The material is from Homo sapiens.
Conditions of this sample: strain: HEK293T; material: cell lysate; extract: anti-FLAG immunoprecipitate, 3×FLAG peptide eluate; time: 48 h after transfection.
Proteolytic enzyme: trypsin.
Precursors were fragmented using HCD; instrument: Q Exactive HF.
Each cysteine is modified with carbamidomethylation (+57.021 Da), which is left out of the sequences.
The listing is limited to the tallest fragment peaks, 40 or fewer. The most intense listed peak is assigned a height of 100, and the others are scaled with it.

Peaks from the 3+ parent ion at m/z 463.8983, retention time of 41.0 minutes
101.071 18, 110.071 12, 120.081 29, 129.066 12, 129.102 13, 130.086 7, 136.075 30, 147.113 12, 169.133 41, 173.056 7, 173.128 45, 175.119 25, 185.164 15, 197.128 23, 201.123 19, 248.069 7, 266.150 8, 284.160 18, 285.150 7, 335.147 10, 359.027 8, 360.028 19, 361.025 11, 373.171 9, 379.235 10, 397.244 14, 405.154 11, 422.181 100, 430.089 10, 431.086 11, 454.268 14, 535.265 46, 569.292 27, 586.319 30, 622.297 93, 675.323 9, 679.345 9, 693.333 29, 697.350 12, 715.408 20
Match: QDGLSPKEISCR
How sure: very likely
Alternatives: n/a
Modifications: only the fixed ones | Elemental formula: C56H96N18O21S | Calculated monoisotopic mass: 1388.6718 Da | Precursor mass error: +0.9 ppm | Cleavages seen: 4 of 11 | Neutral mass: 1388.673 Da | Stretches of unproven order: Q1-E8
Peak identities: 422.18 y3 | 622.30 y11-H2O++ | 535.27 y4 | 175.12 y1 | 101.07 a1 | 405.15 y3-NH3 | 335.15 y2 | 373.17 int. DGLS